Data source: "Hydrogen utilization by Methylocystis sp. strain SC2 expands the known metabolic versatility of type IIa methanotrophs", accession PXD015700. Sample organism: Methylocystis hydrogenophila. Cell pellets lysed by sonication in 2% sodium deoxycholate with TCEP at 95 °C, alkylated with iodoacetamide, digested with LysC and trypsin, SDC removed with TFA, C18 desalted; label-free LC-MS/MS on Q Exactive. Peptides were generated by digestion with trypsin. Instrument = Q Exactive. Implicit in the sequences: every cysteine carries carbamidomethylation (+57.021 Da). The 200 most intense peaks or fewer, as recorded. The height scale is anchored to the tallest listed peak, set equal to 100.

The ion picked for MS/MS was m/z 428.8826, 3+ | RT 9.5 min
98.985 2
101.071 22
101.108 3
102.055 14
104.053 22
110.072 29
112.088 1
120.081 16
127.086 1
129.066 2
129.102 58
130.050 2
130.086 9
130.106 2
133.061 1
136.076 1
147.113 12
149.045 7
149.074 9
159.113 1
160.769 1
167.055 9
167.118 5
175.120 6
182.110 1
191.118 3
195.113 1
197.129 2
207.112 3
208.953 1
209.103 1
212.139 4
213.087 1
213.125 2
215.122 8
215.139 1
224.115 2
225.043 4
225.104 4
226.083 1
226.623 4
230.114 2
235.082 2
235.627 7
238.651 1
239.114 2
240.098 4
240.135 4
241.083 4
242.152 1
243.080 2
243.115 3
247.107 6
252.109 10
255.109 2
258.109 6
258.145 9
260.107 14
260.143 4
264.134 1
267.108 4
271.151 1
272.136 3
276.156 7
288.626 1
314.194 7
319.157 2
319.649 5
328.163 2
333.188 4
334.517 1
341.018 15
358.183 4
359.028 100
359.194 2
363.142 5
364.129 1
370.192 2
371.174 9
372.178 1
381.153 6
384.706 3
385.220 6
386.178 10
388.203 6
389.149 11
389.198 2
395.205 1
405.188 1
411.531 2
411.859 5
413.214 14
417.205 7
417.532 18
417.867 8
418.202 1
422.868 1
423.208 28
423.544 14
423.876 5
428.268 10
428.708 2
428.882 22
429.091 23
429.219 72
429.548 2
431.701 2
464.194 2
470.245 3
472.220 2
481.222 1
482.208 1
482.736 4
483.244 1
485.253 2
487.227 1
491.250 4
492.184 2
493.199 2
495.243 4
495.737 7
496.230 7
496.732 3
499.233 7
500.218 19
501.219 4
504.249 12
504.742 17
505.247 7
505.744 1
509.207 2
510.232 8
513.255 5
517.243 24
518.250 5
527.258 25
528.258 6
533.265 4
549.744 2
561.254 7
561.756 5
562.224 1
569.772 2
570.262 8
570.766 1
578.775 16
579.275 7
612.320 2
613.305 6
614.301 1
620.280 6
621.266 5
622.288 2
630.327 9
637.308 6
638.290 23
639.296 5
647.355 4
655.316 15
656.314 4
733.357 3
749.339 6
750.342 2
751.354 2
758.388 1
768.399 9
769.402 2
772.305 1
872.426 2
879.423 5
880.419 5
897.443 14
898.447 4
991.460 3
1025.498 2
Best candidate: KMQELQNHEK
Confidence: confident
Chemical formula: C53H89N17O18S
Precursor error: -2.5 ppm
Explained intensity: 56%
Cleavages seen: 9 of 9
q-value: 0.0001
Source protein: DUF4175 domain-containing protein (F7D13_17235, A0ABX6ERY9)
Location: 47-56
Measured neutral mass: 1283.626 Da
Residues whose order the peaks leave open: none
Fragment assignments:
| m/z | ion |
|---|---|
| 101.071 | Q immonium |
| 101.108 | a1 |
| 102.055 | E immonium |
| 104.053 | M immonium |
| 110.072 | H immonium |
| 129.102 | y1-18 |
| 130.086 | y1-17 |
| 130.106 | y1-18 M+1 |
| 147.113 | y1 |
| 207.112 | y3^2 |
| 224.115 | internal NH-28 |
| 230.114 | internal QE-28 |
| 239.114 | internal HE-28 |
| 240.098 | internal QE-18 |
| 242.152 | internal LQ |
| 243.115 | b2-17 |
| 252.109 | internal NH |
| 258.109 | internal QE |
| 258.145 | y2-18 |
| 260.107 | internal MQ |
| 260.143 | b2 |
| 264.134 | y4^2 |
| 267.108 | internal HE |
| 276.156 | y2 |
| 319.157 | y5-18^2 |
| 319.649 | y5-17^2 |
| 328.163 | y5^2 |
| 363.142 | internal NHE-18 |
| 370.192 | b3-18 |
| 371.174 | b3-17 |
| 372.178 | b3-17 M+1 |
| 381.153 | internal NHE |
| 384.706 | y6^2 |
| 388.203 | b3 |
| 389.149 | internal MQE |
| 395.205 | y3-18 |
| 413.214 | y3 |
| 423.208 | prec-17^3 |
| 423.544 | prec-17^3 M+1 |
| 423.876 | prec-17^3 M+2 |
| 428.882 | prec^3 |
| 499.233 | b4-18 |
| 500.218 | b4-17 |
| 501.219 | b4-17 M+1 |
| 504.249 | y8-18^2 |
| 504.742 | y8-17^2 |
| 505.247 | y8-17^2 M+1 |
| 505.744 | y8-17^2 M+2 |
| 510.232 | y4-17 |
| 513.255 | y8^2 |
| 517.243 | b4 |
| 518.250 | b4 M+1 |
| 527.258 | y4 |
| 528.258 | y4 M+1 |
| 561.254 | b9-17^2 |
| 561.756 | b9-17^2 M+1 |
| 569.772 | b9^2 |
| 570.262 | y9-17^2 |
| 570.766 | y9-17^2 M+1 |
| 578.775 | y9^2 |
| 579.275 | y9^2 M+1 |
| 612.320 | b5-18 |
| 613.305 | b5-17 |
| 630.327 | b5 |
| 637.308 | y5-18 |
| 638.290 | y5-17 |
| 639.296 | y5-17 M+1 |
| 655.316 | y5 |
| 656.314 | y5 M+1 |
| 758.388 | b6 |
| 768.399 | y6 |
| 769.402 | y6 M+1 |
| 872.426 | b7 |
| 879.423 | y7-18 |
| 880.419 | y7-17 |
| 897.443 | y7 |
| 898.447 | y7 M+1 |
| 1025.498 | y8 |